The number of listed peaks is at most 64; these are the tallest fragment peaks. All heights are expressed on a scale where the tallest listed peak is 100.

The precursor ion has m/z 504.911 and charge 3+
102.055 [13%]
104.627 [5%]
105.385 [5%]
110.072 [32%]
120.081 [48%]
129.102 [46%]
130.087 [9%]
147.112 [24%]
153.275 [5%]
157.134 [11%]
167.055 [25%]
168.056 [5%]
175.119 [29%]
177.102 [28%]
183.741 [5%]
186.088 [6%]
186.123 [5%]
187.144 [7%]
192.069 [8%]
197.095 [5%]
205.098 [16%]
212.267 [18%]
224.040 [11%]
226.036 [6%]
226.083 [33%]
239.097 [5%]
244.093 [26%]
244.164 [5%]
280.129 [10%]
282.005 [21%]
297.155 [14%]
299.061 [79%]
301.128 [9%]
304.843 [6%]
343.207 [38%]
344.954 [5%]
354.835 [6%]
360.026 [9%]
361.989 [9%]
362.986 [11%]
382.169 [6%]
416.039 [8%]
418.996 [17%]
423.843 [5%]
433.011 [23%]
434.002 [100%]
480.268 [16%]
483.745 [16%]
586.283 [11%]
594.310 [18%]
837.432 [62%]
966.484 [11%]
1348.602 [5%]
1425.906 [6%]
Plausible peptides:
1. ENVGFEGSVNHPAR - almost certain
Modifications: none | Explained intensity: 36% | Stretches of unproven order: E1-N2, V3-F5, G7-V9, P12-A13
Peak annotations:
102.06,a1
110.07,Imm-H
120.08,Imm-F
175.12,y1
226.08,b2-H2O
244.09,b2
343.21,y3
382.17,b4-H2O
480.27,y4
483.75,y9^2+
594.31,y5
837.43,y8
966.48,y9

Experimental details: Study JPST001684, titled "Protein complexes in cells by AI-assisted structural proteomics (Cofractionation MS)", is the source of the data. The sample was taken from Bacillus subtilis subsp. subtilis str. 168. Experimental condition: strain: 168. The peptides come from proteins digested with trypsin. The instrument used was Q Exactive.